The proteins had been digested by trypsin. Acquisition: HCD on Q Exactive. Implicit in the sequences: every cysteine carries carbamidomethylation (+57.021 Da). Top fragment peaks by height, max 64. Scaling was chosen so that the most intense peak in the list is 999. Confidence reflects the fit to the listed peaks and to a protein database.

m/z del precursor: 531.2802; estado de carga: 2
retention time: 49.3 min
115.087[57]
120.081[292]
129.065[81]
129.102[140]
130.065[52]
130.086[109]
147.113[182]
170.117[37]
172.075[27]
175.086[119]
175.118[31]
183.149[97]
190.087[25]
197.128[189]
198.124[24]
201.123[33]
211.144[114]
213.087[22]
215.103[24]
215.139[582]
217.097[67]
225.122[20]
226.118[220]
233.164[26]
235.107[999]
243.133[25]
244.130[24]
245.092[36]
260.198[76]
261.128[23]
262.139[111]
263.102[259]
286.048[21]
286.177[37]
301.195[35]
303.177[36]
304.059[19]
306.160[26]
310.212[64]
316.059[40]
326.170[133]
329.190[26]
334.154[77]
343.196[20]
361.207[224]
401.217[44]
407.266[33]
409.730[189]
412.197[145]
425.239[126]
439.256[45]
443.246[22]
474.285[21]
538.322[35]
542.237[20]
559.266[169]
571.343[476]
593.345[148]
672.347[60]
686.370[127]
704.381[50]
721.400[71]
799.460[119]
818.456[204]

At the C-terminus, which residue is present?
Lysine, written K.

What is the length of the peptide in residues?
Residues: 9.

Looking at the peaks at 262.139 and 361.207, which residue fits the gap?
Observed 99.068, residue mass 99.068, matched to valine (V).

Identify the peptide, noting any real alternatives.
DFLDPIVDK, probability 0.99

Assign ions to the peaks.
120.081 (imm F), 129.102 (y1-18), 130.086 (y1-17), 147.113 (y1), 183.149 (internal PI-28), 211.144 (internal PI), 213.087 (internal DP), 215.103 (internal VD), 235.107 (a2), 244.130 (y2-18), 245.092 (b2-18), 262.139 (y2), 263.102 (b2), 286.177 (y5^2+), 310.212 (internal PIV), 326.170 (internal LDP), 343.196 (y3-18), 361.207 (y3), 425.239 (internal DPIV), 439.256 (internal LDPI), 571.343 (y5), 686.370 (y6), 799.460 (y7)

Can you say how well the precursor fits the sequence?
Calculated m/z: 531.2793; error: +1.7 ppm.

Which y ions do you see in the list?
y1, y2, y3, y5, y6 and y7.

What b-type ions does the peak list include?
b2.

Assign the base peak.
At m/z 235.107 the ion is a2, which denotes the first 2 residues (DF), charge 1+, minus CO.